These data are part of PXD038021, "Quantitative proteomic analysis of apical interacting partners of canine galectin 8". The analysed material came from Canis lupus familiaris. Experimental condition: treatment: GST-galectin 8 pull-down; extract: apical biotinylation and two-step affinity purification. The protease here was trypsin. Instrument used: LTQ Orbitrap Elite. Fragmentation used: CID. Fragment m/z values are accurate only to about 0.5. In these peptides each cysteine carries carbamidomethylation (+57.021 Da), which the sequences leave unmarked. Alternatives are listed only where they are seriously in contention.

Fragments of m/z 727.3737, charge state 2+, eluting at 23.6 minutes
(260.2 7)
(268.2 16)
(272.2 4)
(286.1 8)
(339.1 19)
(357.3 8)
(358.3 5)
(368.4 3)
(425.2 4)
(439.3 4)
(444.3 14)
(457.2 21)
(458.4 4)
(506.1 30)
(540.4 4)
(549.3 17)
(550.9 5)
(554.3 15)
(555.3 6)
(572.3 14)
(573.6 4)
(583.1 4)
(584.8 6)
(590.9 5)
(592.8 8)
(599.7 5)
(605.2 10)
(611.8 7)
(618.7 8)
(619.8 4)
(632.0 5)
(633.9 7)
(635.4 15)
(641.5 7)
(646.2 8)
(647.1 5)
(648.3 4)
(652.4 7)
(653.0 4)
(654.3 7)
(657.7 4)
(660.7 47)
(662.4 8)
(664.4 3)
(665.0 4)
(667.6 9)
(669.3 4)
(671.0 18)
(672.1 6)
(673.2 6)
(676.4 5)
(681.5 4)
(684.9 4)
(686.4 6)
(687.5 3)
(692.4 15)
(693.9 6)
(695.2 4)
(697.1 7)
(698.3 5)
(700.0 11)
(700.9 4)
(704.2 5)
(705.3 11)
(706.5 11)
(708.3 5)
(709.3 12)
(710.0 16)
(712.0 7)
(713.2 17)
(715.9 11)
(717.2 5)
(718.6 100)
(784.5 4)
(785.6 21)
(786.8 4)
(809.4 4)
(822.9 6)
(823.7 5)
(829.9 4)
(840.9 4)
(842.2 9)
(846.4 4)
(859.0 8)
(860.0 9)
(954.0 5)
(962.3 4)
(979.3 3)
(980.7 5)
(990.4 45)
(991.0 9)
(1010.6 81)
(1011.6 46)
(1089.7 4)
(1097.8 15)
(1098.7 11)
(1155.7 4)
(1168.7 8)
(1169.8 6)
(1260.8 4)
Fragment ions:
y2 272.2
y4 457.2
y5 572.3
y8 785.6
y11 1010.6
y11^2 506.1
y12 1097.8
y12^2 549.3
y13 1168.7
y14^2 635.4
y15^2 671.0
b3 286.1
b4 357.3
b5 444.3
b8 669.3
y4-H2O 439.3
y5-H2O 554.3
b3-H2O 268.2
b4-H2O 339.1
precursor-H2O^2 718.6
y4+i 458.4
y8+i 786.8
y11+i 1011.6
y12+i 1098.7
y13+i 1169.8
Rank 1: (+42.01)-AATASPGAGGVDGKPR
Estimated probability: 99%
Modified residues: acetylation on the N-terminus | Elemental formula: C60H100N20O22 | Precursor mass error: +0.5 ppm